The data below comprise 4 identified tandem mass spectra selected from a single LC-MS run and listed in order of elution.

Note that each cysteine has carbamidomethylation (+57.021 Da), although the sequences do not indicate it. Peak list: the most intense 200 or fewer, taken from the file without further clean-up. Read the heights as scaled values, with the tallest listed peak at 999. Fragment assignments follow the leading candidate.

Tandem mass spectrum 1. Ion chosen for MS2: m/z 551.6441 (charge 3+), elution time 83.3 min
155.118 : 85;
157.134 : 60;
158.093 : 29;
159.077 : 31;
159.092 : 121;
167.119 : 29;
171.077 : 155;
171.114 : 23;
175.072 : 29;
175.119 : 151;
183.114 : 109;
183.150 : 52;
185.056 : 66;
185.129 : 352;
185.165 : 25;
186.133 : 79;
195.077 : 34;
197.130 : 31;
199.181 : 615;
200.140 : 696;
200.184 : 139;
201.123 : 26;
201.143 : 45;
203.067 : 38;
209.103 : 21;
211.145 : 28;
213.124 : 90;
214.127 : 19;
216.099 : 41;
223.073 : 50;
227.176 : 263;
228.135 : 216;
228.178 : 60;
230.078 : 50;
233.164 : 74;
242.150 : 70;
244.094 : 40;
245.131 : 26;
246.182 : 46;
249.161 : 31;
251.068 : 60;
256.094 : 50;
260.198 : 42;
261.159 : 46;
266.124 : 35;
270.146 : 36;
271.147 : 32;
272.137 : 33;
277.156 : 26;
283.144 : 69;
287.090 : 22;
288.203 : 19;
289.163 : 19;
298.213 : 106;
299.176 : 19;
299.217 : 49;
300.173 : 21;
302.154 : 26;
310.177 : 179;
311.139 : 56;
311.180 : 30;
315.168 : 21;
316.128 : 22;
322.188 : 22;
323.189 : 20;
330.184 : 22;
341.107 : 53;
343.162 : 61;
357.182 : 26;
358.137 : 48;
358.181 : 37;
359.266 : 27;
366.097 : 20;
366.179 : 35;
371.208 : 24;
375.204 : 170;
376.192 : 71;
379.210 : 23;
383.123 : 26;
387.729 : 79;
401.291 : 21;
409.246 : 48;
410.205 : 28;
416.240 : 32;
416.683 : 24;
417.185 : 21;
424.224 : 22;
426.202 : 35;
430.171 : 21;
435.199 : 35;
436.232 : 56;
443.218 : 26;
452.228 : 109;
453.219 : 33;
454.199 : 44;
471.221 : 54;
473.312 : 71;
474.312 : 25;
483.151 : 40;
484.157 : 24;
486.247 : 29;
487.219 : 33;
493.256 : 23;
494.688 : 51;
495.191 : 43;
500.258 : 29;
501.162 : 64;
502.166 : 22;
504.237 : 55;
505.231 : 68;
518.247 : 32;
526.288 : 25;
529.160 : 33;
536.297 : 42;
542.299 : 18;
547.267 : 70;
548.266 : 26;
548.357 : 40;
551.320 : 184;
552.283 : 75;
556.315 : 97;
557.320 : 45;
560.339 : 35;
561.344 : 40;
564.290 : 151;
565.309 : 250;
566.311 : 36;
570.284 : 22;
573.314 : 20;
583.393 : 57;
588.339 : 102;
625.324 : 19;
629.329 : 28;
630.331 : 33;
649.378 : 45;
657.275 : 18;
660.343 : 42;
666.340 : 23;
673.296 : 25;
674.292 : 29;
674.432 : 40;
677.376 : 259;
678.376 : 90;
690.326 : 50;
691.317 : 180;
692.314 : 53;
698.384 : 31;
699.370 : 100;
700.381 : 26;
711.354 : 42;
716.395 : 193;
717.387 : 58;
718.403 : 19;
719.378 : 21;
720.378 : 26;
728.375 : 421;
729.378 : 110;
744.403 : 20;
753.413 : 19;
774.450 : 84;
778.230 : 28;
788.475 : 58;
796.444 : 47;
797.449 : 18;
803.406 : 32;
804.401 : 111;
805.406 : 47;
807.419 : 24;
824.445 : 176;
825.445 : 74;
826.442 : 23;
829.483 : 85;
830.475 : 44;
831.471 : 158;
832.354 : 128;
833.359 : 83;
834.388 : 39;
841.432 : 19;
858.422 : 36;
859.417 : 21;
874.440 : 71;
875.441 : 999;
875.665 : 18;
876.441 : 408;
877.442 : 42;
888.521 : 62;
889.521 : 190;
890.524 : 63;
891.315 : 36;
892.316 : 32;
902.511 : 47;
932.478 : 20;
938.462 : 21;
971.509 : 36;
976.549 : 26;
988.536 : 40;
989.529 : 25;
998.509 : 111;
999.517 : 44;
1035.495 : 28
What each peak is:
  246.182 y2
  359.266 y3
  473.312 y4
  588.339 y5
  716.395 y6
  829.483 y7
  976.549 y8
  228.135 b2
  299.176 b3
  436.232 b4
  493.256 b5
  564.290 b6
  677.376 b7
  824.445 b8
  698.384 y6-H2O
  699.370 y6-NH3
  547.267 b6-NH3
  660.343 b7-NH3
  330.184 b7-H2O^2
  807.419 b8-NH3
  200.140 a2
  536.297 a6
  649.378 a7
  242.150 internal GAL
  266.124 internal AHG
  322.188 internal IAH
  343.162 internal DNL
  358.137 internal QDN
  379.210 internal IAHG
  471.221 internal LQDN
  201.143 a2 13C
  474.312 y4 13C
  548.266 b6-NH3 13C
  678.376 b7 13C
  825.445 b8 13C
  826.442 b8 13C2
Potential peptides:
  NIAHGALFLQDNLVK (prob. 0.99)

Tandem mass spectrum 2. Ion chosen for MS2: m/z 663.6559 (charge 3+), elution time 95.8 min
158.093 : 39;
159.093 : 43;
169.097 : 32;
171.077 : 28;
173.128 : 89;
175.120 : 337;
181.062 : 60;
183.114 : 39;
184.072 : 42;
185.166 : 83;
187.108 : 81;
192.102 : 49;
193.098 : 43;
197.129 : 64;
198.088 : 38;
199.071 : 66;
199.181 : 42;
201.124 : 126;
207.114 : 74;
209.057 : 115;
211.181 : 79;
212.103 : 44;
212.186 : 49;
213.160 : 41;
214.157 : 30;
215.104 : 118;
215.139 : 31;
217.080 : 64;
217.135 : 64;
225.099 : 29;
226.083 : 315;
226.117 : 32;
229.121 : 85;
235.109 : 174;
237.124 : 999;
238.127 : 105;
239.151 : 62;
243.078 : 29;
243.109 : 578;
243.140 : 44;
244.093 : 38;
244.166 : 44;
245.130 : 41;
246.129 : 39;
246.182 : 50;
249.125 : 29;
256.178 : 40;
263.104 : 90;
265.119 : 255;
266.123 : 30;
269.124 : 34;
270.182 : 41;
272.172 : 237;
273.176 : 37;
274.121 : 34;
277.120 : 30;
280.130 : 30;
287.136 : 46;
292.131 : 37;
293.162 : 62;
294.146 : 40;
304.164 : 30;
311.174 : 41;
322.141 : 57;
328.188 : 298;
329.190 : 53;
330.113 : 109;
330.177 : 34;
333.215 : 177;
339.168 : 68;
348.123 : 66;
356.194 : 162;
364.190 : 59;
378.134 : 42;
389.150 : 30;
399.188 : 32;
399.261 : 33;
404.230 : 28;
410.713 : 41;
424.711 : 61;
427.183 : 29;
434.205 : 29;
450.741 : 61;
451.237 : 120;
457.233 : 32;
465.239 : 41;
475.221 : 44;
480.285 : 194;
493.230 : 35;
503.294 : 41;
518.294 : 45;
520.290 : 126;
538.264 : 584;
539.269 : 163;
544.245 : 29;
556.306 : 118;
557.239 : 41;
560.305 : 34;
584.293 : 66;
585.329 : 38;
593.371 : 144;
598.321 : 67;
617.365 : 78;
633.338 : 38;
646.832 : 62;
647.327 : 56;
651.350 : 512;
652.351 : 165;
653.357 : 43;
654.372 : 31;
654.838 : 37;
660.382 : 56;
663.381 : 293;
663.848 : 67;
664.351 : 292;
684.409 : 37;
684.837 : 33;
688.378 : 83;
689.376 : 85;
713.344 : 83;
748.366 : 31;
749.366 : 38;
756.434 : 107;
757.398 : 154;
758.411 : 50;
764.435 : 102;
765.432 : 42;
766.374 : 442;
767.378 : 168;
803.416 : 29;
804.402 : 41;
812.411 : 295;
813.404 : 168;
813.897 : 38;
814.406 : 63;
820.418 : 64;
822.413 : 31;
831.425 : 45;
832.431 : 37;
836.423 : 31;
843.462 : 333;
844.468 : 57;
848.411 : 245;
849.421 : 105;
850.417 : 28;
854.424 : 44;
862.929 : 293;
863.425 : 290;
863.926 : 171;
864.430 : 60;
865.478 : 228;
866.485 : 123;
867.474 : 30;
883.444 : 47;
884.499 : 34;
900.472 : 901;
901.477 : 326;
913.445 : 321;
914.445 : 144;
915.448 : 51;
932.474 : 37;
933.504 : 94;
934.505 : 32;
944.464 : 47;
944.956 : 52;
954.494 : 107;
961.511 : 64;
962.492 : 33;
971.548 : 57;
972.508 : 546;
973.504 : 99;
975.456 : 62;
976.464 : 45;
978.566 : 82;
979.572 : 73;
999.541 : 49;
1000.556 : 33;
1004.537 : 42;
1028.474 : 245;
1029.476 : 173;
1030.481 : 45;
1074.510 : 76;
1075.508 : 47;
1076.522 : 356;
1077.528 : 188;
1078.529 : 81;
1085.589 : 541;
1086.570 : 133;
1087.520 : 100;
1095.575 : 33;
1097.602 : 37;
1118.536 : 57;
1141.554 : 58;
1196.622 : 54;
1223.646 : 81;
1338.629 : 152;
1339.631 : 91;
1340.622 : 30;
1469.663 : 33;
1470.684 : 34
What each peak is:
  175.120 y1
  304.164 y2
  451.237 y3
  226.117 y3^2
  538.264 y4
  651.350 y5
  766.374 y6
  913.445 y7
  457.233 y7^2
  1028.474 y8
  1141.554 y9
  1469.663 y12
  813.404 y13^2
  862.929 y14^2
  944.464 y15^2
  265.119 b2
  364.190 b3
  520.290 b4
  688.378 b6
  848.411 b7
  424.711 b7^2
  961.511 b8
  1076.522 b9
  1338.629 b11
  158.093 y1-NH3
  287.136 y2-NH3
  434.205 y3-NH3
  633.338 y5-H2O
  748.366 y6-H2O
  854.424 y14-NH3^2
  237.124 a2
  660.382 a6
  820.418 a7
  933.504 a8
  378.134 internal DFD
  389.150 internal CLD
  557.239 internal PACLD
  238.127 a2 13C
  266.123 b2 13C
  539.269 y4 13C
  652.351 y5 13C
  653.357 y5 13C2
  767.378 y6 13C
  849.421 b7 13C
  863.425 y14^2 13C
  863.926 y14^2 13C2
  864.430 y14^2 13C3
  914.445 y7 13C
  915.448 y7 13C2
  934.505 a8 13C
  1029.476 y8 13C
  1030.481 y8 13C2
  1077.528 b9 13C
  1078.529 b9 13C2
  1339.631 b11 13C
Potential peptides:
  TYVRPACLDFDISFER (prob. 0.99)
Looks chimeric with: NQLESYLFSVK, 2+, precursor 664.35. Ions: b2 243.109, y2 246.182, y3 333.215, b3 356.194, y4 480.285, y5 593.371, y6 756.434, y7 843.462, y8 972.508, y9 1085.589

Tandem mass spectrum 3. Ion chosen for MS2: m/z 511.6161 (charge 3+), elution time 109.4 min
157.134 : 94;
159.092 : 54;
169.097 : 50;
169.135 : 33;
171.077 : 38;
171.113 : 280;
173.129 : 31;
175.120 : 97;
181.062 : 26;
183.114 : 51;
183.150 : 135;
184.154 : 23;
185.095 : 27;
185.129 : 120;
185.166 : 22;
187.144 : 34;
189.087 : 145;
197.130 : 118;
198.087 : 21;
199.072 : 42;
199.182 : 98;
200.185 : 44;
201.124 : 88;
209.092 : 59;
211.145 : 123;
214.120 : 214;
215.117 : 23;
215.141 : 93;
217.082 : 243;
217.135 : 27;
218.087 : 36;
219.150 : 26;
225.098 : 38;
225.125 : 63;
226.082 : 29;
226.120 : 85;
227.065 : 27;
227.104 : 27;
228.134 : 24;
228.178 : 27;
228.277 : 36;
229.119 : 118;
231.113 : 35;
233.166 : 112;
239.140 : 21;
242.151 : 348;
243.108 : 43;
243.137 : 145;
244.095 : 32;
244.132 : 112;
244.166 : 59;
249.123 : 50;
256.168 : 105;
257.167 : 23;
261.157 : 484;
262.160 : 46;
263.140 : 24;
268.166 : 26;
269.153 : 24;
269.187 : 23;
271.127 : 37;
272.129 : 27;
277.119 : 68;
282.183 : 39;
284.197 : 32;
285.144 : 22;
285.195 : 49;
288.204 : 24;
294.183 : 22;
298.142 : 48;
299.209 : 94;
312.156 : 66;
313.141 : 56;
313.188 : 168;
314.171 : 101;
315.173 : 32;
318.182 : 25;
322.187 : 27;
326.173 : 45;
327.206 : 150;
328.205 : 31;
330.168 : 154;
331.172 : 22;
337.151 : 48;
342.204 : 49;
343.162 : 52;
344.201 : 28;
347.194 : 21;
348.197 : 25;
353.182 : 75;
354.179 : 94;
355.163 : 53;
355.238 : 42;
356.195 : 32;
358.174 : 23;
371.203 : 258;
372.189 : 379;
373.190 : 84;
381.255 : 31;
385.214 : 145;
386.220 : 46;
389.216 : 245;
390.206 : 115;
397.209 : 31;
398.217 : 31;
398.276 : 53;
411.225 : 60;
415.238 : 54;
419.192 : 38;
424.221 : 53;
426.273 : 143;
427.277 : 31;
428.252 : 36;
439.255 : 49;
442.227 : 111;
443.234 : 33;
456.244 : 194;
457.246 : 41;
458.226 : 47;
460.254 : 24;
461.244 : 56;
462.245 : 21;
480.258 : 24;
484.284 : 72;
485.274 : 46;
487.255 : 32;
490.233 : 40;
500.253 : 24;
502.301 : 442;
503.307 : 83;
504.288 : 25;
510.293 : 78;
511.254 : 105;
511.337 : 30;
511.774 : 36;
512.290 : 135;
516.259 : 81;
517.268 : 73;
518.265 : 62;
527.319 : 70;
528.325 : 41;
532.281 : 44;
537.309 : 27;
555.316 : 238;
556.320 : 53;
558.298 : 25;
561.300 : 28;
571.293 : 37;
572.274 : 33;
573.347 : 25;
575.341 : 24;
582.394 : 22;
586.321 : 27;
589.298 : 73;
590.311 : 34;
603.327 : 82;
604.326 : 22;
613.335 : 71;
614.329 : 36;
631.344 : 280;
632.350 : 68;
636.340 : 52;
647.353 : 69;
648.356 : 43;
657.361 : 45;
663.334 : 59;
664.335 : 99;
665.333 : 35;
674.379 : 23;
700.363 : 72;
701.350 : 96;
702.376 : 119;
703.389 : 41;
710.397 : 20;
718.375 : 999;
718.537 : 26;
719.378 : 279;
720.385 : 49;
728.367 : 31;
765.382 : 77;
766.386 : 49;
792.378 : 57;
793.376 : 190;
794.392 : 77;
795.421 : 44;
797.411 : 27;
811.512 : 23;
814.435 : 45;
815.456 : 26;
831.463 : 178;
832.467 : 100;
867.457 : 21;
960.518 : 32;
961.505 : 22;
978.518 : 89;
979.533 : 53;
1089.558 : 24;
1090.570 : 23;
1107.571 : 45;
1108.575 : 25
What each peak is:
  261.157 y2
  389.216 y3
  502.301 y4
  631.344 y5
  718.375 y6
  831.463 y7
  1107.571 y9
  171.113 b2
  242.151 b3
  313.188 b4
  426.273 b5
  555.316 b6
  244.132 y2-NH3
  371.203 y3-H2O
  372.189 y3-NH3
  485.274 y4-NH3
  613.335 y5-H2O
  700.363 y6-H2O
  701.350 y6-NH3
  814.435 y7-NH3
  960.518 y8-H2O
  961.505 y8-NH3
  1089.558 y9-H2O
  537.309 b6-H2O
  285.195 a4
  398.276 a5
  527.319 a6
  157.134 internal AL-CO
  173.129 internal LS-CO
  183.114 internal LS-H2O
  185.129 internal AL
  189.087 internal SE-CO
  199.072 internal SE-H2O
  201.124 internal LS
  214.120 internal AAA
  215.117 internal QN-CO
  215.141 internal LE-CO
  217.082 internal SE
  225.125 internal LE-H2O
  243.108 internal QN
  243.137 internal LE
  249.123 internal EF-CO
  256.168 internal AAL
  277.119 internal EF
  312.156 internal LSE-H2O
  314.171 internal ALE
  327.206 internal AAAL
  330.168 internal LSE
  356.195 internal IQN
  390.206 internal LEF
  458.226 internal SEIQ
  461.244 internal ALEF
  218.087 internal SE 13C
  262.160 y2 13C
  315.173 internal ALE 13C
  331.172 internal LSE 13C
  373.190 y3-NH3 13C
  427.277 b5 13C
  462.245 internal ALEF 13C
  503.307 y4 13C
  528.325 a6 13C
  556.320 b6 13C
  632.350 y5 13C
  719.378 y6 13C
  720.385 y6 13C2
  832.467 y7 13C
  1090.570 y9-H2O 13C
  1108.575 y9 13C
Potential peptides:
  VAAALEFLSEIQNK (prob. 0.99)

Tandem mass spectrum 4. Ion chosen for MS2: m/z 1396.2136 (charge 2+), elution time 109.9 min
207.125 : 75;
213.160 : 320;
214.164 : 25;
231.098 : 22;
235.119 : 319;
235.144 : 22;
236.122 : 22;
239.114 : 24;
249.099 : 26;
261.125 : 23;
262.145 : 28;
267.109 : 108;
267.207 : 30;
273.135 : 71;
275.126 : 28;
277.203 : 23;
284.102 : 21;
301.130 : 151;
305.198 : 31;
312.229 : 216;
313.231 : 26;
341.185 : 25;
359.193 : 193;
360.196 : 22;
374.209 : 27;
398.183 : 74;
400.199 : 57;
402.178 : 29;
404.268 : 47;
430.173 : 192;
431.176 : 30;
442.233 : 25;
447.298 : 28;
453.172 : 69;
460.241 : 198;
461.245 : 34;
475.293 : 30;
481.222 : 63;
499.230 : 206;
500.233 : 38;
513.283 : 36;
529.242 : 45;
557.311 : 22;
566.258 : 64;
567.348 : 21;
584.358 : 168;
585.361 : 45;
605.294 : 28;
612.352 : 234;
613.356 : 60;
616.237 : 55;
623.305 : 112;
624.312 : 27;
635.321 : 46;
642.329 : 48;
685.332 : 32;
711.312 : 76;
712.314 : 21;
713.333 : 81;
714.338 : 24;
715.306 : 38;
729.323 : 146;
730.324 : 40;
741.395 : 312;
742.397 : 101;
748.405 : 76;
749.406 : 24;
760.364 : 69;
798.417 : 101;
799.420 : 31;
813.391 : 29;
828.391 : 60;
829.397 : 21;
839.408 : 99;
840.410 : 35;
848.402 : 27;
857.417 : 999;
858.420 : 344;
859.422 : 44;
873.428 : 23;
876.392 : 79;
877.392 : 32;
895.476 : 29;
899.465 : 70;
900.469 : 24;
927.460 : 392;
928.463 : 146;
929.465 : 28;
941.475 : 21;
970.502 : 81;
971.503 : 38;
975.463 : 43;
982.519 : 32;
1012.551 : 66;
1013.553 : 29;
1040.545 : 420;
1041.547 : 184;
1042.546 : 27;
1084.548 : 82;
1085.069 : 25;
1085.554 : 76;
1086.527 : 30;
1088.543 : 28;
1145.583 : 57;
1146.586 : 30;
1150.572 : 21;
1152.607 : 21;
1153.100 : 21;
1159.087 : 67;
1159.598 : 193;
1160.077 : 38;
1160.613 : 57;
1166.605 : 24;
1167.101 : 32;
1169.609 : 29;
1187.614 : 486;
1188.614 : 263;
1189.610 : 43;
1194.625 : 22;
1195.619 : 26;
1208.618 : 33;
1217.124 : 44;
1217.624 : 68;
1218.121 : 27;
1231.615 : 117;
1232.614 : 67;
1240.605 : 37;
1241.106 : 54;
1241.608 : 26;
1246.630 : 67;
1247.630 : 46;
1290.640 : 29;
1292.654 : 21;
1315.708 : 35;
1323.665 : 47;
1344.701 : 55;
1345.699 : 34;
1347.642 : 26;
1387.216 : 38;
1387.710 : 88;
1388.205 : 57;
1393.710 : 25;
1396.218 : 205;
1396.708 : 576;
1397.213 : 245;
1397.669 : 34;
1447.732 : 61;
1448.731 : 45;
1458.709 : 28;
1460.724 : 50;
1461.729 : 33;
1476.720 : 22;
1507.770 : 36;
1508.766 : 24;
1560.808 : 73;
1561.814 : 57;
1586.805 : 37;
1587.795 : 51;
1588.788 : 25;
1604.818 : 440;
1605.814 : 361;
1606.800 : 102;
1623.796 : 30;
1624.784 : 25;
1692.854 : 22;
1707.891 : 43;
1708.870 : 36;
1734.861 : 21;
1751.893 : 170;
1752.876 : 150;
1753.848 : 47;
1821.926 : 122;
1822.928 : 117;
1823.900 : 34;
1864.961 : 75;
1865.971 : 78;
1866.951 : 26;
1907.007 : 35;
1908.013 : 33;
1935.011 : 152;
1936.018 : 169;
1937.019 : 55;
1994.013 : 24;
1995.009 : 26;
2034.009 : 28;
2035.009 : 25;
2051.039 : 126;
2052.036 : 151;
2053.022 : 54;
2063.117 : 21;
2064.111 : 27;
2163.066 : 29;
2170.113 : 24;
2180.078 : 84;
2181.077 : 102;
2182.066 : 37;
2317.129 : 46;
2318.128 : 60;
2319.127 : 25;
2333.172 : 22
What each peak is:
  359.193 y3
  460.241 y4
  623.305 y5
  760.364 y6
  857.417 y7
  970.502 y8
  1084.548 y9
  1231.615 y10
  1344.701 y11
  1507.770 y12
  1604.818 y13
  1751.893 y14
  1864.961 y15
  1994.013 y16
  2051.039 y17
  2180.078 y18
  2317.129 y19
  1240.605 y20^2
  213.160 b2
  312.229 b3
  475.293 b4
  612.352 b5
  741.395 b6
  798.417 b7
  927.460 b8
  1040.545 b9
  1187.614 b10
  1447.732 b12
  1560.808 b13
  1707.891 b14
  1821.926 b15
  1935.011 b16
  1085.069 b18^2
  1166.605 b19^2
  1217.124 b20^2
  341.185 y3-H2O
  442.233 y4-H2O
  605.294 y5-H2O
  839.408 y7-H2O
  1586.805 y13-H2O
  1587.795 y13-NH3
  1734.861 y14-NH3
  2034.009 y17-NH3
  2163.066 y18-NH3
  1169.609 b10-H2O
  1208.618 b20-NH3^2
  447.298 a4
  584.358 a5
  899.465 a8
  1012.551 a9
  1907.007 a16
  1387.216 prec-H2O^2
  1387.710 prec-NH3^2
  1396.218 prec^2
  207.125 internal PH-CO
  235.119 internal PH
  239.114 internal HE-CO
  249.099 internal HE-H2O
  261.125 internal PY
  267.109 internal HE
  273.135 internal YH-CO
  301.130 internal YH
  374.209 internal PYL
  398.183 internal PHY
  400.199 internal VYH
  402.178 internal HYT
  430.173 internal YHE
  453.172 internal HEGE
  499.230 internal PHYT
  513.283 internal LVYH
  529.242 internal VYHE
  635.321 internal PYLFN
  711.312 internal PHYTPD
  748.405 internal PYLFNI
  214.164 b2 13C
  236.122 internal PH 13C
  313.231 b3 13C
  360.196 y3 13C
  431.176 internal YHE 13C
  461.245 y4 13C
  500.233 internal PHYT 13C
  585.361 a5 13C
  613.356 b5 13C
  624.312 y5 13C
  712.314 internal PHYTPD 13C
  742.397 b6 13C
  749.406 internal PYLFNI 13C
  799.420 b7 13C
  840.410 y7-H2O 13C
  858.420 y7 13C
  859.422 y7 13C2
  900.469 a8 13C
  928.463 b8 13C
  929.465 b8 13C2
  971.503 y8 13C
  1013.553 a9 13C
  1041.547 b9 13C
  1042.546 b9 13C2
  1085.554 y9 13C
  1167.101 b19^2 13C
  1188.614 b10 13C
  1189.610 b10 13C2
  1217.624 b20^2 13C
  1218.121 b20^2 13C2
  1232.614 y10 13C
  1241.106 y20^2 13C
  1241.608 y20^2 13C2
  1345.699 y11 13C
  1388.205 prec-NH3^2 13C
  1396.708 prec^2 13C
  1397.213 prec^2 13C2
  1448.731 b12 13C
  1508.766 y12 13C
  1561.814 b13 13C
  1588.788 y13-NH3 13C
  1605.814 y13 13C
  1822.928 b15 13C
  1865.971 y15 13C
  1908.013 a16 13C
  1936.018 b16 13C
  1937.019 b16 13C2
  1995.009 y16 13C
  2035.009 y17-NH3 13C
  2052.036 y17 13C
  2053.022 y17 13C2
  2181.077 y18 13C
  2182.066 y18 13C2
  2318.128 y19 13C
  2319.127 y19 13C2
Potential peptides:
  VLVYHEGELFPYLFNIPHYTPDK (prob. 0.99)

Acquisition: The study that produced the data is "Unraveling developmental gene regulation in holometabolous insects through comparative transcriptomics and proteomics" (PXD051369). Material from Bombyx mori was analysed. Sample conditions: material: whole animal; time: pupa, day 3 post-pupation; stage: pupa. Digested with trypsin. The measurements used Orbitrap Exploris 480 as the mass spectrometer and HCD for fragmentation.